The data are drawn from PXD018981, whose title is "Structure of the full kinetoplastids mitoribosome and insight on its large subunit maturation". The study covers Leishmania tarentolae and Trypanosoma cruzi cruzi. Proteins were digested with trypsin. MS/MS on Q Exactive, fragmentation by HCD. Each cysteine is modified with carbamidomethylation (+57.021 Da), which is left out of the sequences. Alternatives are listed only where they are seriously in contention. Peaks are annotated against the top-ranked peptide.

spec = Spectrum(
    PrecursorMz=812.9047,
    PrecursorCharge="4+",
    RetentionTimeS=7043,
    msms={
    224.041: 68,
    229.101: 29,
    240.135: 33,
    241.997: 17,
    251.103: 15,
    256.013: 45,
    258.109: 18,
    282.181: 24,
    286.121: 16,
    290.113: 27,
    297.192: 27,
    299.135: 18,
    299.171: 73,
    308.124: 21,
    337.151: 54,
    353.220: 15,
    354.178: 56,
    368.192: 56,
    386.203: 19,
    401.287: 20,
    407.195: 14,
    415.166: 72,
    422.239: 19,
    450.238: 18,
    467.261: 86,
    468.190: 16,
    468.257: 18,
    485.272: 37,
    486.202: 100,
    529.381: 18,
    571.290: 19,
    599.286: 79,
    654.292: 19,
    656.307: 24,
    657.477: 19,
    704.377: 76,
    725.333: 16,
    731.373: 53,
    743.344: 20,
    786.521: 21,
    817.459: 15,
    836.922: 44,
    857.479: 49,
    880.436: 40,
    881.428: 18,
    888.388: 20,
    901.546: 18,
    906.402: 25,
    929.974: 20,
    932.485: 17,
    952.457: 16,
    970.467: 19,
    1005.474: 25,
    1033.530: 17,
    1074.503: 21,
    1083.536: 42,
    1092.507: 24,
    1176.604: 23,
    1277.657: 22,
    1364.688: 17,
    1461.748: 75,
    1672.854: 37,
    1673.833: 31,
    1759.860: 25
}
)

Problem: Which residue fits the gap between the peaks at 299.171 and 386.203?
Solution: The gap comes to 87.032. The residue that fits is serine (S), residue mass 87.032.

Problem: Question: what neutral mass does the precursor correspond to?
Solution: 3247.590 Da [(m/z − 1.00728) × 4].

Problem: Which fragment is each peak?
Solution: [(401.287, "y3+"), (529.381, "y4+"), (657.477, "y5+"), (786.521, "y6+"), (901.546, "y7+"), (1176.604, "y9+"), (1277.657, "y10+"), (1364.688, "y11+"), (1461.748, "y12+"), (731.373, "y12++"), (836.922, "y14++"), (1759.860, "y15+"), (880.436, "y15++"), (929.974, "y16++"), (299.171, "b3+"), (386.203, "b4+"), (485.272, "b5+"), (970.467, "b10+"), (1673.833, "b17+"), (368.192, "b4-H2O+"), (467.261, "b5-H2O+"), (881.428, "b9-H2O+"), (952.457, "b10-H2O+"), (1083.536, "p+++"), (229.101, "int PM"), (251.103, "int SY"), (258.109, "int GEA"), (286.121, "int PMG"), (290.113, "int GSY-H2O"), (299.135, "int SPN"), (308.124, "int GSY"), (407.195, "int GSYV"), (415.166, "int PMGE"), (486.202, "int PMGEA"), (599.286, "int PMGEAI")]

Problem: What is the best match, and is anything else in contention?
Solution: GQISVPMGEAIGSYVSPNPSTCDDEKKLIR
ID confidence: firm

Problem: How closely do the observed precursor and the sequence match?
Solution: Against the calculated m/z of 812.9036, the error is +1.3 ppm.

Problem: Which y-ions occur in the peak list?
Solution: y3, y4, y5, y6, y7, y9, y10, y11, y12, y14, y15 and y16.